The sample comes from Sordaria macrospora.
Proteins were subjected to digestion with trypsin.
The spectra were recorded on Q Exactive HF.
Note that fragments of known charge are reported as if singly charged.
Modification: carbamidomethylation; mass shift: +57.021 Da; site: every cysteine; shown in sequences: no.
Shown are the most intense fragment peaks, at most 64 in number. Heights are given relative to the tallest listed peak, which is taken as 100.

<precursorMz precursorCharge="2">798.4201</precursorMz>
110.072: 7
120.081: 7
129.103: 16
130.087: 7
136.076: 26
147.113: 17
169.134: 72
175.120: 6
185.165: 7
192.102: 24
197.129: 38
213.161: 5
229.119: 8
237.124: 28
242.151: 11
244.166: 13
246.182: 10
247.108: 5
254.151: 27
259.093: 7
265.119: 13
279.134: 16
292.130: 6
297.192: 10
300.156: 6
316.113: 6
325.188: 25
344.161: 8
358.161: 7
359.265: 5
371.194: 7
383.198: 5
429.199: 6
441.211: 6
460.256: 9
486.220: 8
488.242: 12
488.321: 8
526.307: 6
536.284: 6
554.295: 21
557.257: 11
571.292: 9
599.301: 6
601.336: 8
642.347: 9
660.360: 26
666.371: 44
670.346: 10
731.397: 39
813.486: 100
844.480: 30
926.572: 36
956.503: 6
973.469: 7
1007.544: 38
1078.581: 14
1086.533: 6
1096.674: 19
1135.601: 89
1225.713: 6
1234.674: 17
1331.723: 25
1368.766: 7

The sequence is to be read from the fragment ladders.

Precursor m/z 798.4201 at 2+ works out to 1594.826 Da neutral mass.

We read the y series from the C-terminus, starting from water plus a proton (19.018):
y1 147.113: +128.095 = K
y2 246.182: +99.069 = V
y3 359.265: +113.083 = L/I
y 660.360: +301.095 = maybe D + W; order not shown
y 731.397: +71.037 = A
y 844.480: +113.083 = L/I
y 1007.544: +163.064 = Y
y 1078.581: +71.037 = A
y 1135.601: +57.020 = G
y 1234.674: +99.073 = V
y 1331.723: +97.049 = P
Gap from the last y ion to MH+: 264.11 = maybe T + Y; order not shown

These singly charged ions give only part of the sequence: <264.11>PVGAYLA<301.095>LVK. Each L may be isoleucine.

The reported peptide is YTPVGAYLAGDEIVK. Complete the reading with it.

264.11 Da is YT, whose residues add up to 264.111.
301.095 Da is GDE, whose residues add up to 301.091.
Its calculated mass is 1594.824 Da, and the precursor gives 1594.826.

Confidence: near certain
Annotated peaks: 147.113 (y1), 246.182 (y2), 359.265 (y3), 660.360 (y6), 731.397 (y7), 844.480 (y8), 1007.544 (y9), 1078.581 (y10), 1135.601 (y11), 1234.674 (y12), 1331.723 (y13), 666.371 (y13++), 265.119 (b2), 129.103 (y1-H2O), 130.087 (y1-NH3), 642.347 (y6-H2O), 247.108 (b2-H2O), 344.161 (b3-H2O), 571.292 (b6-H2O), 237.124 (a2), 169.134 (internal PV-CO), 185.165 (internal IV-CO), 197.129 (internal PV), 213.161 (internal IV), 242.151 (internal LAG), 254.151 (internal PVG), 292.130 (internal GAY), 325.188 (internal PVGA), 358.161 (internal DEI), 601.336 (internal PVGAYL), 136.076 (immonium Y)